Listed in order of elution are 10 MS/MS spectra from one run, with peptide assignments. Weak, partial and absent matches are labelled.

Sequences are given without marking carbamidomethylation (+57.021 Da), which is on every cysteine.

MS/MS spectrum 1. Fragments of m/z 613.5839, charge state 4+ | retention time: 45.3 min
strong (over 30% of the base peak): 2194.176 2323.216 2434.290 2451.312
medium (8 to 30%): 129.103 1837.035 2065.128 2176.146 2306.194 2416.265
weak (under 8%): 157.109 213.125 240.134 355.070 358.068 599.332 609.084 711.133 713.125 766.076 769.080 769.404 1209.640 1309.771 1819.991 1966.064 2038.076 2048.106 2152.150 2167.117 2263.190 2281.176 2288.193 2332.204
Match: KEEVEFRSHAKFAGPRPRGPR (90%)
Mods: none
Formula: C108H171N37O29
Theoretical neutral mass: 2450.3043 Da
Intensity explained: 70%
Annotation: 1309.77: y12; 1837.04: y16; 1966.06: y17; 2065.13: y18; 2194.18: y19; 2323.22: y20; 157.11: y1-H2O; 1819.99: y16-NH3; 2048.11: y18-NH3; 2176.15: y19-H2O; 2306.19: y20-NH3; 240.13: b2-H2O; 609.08: precursor-H2O(4+); 2451.31: precursor

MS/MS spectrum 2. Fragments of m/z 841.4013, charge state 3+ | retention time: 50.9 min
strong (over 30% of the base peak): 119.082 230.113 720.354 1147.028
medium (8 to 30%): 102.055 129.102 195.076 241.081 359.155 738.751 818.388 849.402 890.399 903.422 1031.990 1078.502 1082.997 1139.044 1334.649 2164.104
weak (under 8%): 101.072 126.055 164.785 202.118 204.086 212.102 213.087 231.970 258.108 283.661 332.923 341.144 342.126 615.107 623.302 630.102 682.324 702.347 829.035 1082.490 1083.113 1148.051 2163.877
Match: TQETQETQELQKTQEPPSYEK (90%)
Mods: none
Formula: C106H168N28O43
Theoretical neutral mass: 2521.1820 Da
Intensity explained: 66%
Annotation: 623.30: y5; 720.35: y6; 849.40: y7; 1078.50: y9; 1334.65: y11; 903.42: y15(2+); 1031.99: y17(2+); 1082.49: y18(2+); 1147.03: y19(2+); 230.11: b2; 359.16: b3; 129.10: y1-H2O; 702.35: y6-H2O; 212.10: b2-H2O; 213.09: b2-NH3; 341.14: b3-H2O; 342.13: b3-NH3; 202.12: a2; 258.11: int. QE; 101.07: immonium Q; 102.06: immonium E

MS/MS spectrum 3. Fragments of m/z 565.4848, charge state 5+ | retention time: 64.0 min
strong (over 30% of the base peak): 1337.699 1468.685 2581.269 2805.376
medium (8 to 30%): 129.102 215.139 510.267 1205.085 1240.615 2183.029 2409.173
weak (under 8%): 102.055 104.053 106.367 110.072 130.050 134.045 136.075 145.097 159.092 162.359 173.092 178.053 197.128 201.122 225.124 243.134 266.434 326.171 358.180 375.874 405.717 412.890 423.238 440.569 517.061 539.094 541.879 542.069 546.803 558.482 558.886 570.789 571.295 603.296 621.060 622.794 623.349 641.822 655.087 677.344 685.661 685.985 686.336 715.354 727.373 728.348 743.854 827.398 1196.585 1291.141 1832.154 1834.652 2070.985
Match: ELTAEKRLEGEDDPDRSMKLSFRT (90%)
Mods: none
Formula: C118H195N35O43S
Theoretical neutral mass: 2822.3869 Da
Intensity explained: 68%
Annotation: 423.24: y3; 510.27: y4; 623.35: y5; 375.87: y9(3+); 1240.62: y10; 1337.70: y11; 2409.17: y20; 1205.09: y20(2+); 827.40: y21(3+); 2581.27: y22; 1291.14: y22(2+); 517.06: y22(5+); 243.13: b2; 686.34: b12(2+); 743.85: b13(2+); 1196.59: y20-NH3(2+); 225.12: b2-H2O; 326.17: b3-H2O; 405.72: b7-H2O(2+); 677.34: b12-H2O(2+); 1468.69: b13-H2O; 2183.03: b19-H2O; 102.06: a1; 215.14: a2; 145.10: int. TA-CO; 173.09: int. TA; 201.12: int. LS; 715.35: int. PDRSMK; 104.05: immonium M

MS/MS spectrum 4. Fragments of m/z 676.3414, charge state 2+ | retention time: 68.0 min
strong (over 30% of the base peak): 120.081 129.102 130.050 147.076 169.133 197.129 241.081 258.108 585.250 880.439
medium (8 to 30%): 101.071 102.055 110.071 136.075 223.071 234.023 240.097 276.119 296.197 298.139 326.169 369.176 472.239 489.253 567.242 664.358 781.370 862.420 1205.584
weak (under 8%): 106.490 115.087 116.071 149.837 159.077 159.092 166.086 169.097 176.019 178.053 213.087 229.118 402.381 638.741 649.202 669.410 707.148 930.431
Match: PVVPAEATDPVEQ (99%)
Mods: none
Formula: C59H94N14O22
Theoretical neutral mass: 1350.6667 Da
Intensity explained: 63%
Annotation: 147.08: y1; 276.12: y2; 472.24: y4; 197.13: b2; 296.20: b3; 664.36: b7; 880.44: b9; 130.05: y1-NH3; 258.11: y2-H2O; 862.42: b9-H2O; 169.13: a2; 169.10: int. PA; 213.09: int. DP; 229.12: int. VE; 298.14: int. PAE; 326.17: int. PVE; 369.18: int. PAEA; 585.25: int. PAEATD; 101.07: immonium Q; 102.06: immonium E

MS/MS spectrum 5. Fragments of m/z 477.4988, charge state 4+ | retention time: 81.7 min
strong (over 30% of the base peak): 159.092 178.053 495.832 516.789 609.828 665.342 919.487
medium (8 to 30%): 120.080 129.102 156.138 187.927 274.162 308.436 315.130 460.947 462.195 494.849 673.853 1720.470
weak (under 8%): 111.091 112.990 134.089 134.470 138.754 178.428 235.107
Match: AQDFVQWLMNTKRNR (90%)
Mods: none
Formula: C83H131N27O23S
Theoretical neutral mass: 1905.9632 Da
Intensity explained: 63%
Annotation: 919.49: y7; 516.79: y8(2+); 609.83: y9(2+); 673.85: y10(2+); 315.13: b3; 462.20: b4; 665.34: y10-NH3(2+); 120.08: immonium F; 159.09: immonium W

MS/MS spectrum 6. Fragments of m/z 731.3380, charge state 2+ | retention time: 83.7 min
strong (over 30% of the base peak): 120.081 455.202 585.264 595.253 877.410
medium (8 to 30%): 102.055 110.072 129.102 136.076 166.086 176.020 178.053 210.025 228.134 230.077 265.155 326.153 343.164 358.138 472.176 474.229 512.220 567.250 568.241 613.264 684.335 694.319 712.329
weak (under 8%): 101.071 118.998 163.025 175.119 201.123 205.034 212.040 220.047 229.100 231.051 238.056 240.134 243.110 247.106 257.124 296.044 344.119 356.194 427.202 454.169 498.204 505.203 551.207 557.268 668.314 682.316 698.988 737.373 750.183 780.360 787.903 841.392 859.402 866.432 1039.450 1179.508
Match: INDGGQPPMEGTVF (99%)
Mods: none
Formula: C63H96N16O22S
Theoretical neutral mass: 1460.6606 Da
Intensity explained: 54%
Annotation: 166.09: y1; 265.16: y2; 780.36: y7; 877.41: y8; 228.13: b2; 343.16: b3; 585.26: b6; 682.32: b7; 1039.45: b10; 859.40: y8-H2O; 567.25: b6-H2O; 568.24: b6-NH3; 1179.51: b12-H2O; 557.27: a6; 230.08: int. DGG; 243.11: int. GGQ; 326.15: int. PPM; 344.12: int. NDGG; 358.14: int. PME; 455.20: int. PPME; 512.22: int. PPMEG; 613.26: int. PPMEGT; 101.07: immonium Q; 102.06: immonium E; 120.08: immonium F

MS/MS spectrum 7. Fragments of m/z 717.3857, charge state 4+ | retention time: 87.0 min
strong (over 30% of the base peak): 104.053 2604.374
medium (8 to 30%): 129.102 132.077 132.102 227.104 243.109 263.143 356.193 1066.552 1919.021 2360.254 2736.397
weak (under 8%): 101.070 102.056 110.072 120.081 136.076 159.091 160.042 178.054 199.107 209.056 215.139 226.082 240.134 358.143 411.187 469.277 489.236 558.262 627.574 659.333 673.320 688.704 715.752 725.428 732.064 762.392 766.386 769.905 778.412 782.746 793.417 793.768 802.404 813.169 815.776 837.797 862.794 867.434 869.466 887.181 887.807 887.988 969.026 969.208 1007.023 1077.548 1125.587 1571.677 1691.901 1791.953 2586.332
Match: NQLLQKEPDLRLENVQKFPSPEMI (99%)
Mods: none
Formula: C127H208N34O39S
Theoretical neutral mass: 2865.5059 Da
Intensity explained: 71%
Annotation: 132.10: y1; 263.14: y2; 489.24: y4; 673.32: y6; 766.39: y13(2+); 1007.02: y17(2+); 837.80: y21(3+); 243.11: b2; 356.19: b3; 469.28: b4; 725.43: b6; 1066.55: b9; 1691.90: b14; 1919.02: b16; 732.06: b18(3+); 793.42: b20(3+); 2604.37: b22; 558.26: y5-H2O; 226.08: b2-NH3; 2360.25: b20-H2O; 2586.33: b22-H2O; 199.11: int. EP-CO; 227.10: int. EP; 358.14: int. PEM; 411.19: int. PSPE; 101.07: immonium Q; 102.06: immonium E; 104.05: immonium M; 120.08: immonium F

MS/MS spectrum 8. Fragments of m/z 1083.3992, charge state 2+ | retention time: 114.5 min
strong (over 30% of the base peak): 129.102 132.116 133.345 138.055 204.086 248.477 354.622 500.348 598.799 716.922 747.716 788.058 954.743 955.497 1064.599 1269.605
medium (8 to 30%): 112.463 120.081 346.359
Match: not identified

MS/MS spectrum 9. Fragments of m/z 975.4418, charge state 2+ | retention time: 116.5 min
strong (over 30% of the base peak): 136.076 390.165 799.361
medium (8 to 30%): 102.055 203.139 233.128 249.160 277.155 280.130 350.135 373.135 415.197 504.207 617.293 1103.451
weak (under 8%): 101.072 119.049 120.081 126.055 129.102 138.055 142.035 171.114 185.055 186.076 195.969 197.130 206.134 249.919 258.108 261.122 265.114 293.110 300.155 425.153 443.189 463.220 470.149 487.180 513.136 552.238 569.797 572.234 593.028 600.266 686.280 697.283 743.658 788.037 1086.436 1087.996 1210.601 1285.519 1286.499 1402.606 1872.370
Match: [-17.0265]-QAPYENLNDQELGEYLA (90%)
Mods: cyclisation to pyroglutamate on the N-terminus
Formula: C86H124N20O32
Theoretical neutral mass: 1948.8691 Da
Intensity explained: 65%
Annotation: 203.14: y2; 280.13: b3; 443.19: b4; 572.23: b5; 686.28: b6; 799.36: b7; 1285.52: b11; 415.20: a4; 300.16: int. ELG; 350.14: int. GEY; 373.14: int. DQE; 390.17: int. PYE; 463.22: int. LGEY; 487.18: int. NDQE; 504.21: int. PYEN; 617.29: int. PYENL; 101.07: immonium Q; 102.06: immonium E; 136.08: immonium Y

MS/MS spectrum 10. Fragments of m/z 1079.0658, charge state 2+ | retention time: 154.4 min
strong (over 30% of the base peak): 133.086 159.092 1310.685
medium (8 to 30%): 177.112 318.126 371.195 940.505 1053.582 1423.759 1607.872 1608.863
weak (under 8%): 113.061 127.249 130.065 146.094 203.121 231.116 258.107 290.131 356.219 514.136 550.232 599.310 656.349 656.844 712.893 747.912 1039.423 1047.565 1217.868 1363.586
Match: DDVLRDLLIQELLAWMVD (90%)
Mods: none
Formula: C97H157N23O30S
Theoretical neutral mass: 2156.1187 Da
Intensity explained: 72%
Annotation: 550.23: y4; 599.31: b5; 940.51: b8; 1053.58: b9; 1310.69: b11; 1423.76: b12; 1607.87: b14; 203.12: int. MV-CO; 231.12: int. MV; 258.11: int. QE; 290.13: int. WM-CO; 318.13: int. WM; 356.22: int. ELL; 371.20: int. IQE; 159.09: immonium W; 1608.86: b14 isotope

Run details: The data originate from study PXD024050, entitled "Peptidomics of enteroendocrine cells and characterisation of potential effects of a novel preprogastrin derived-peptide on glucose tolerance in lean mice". This sample is of Mus musculus origin. Proteolytic digestion was not part of the sample preparation. The instrument in this experiment was Q Exactive.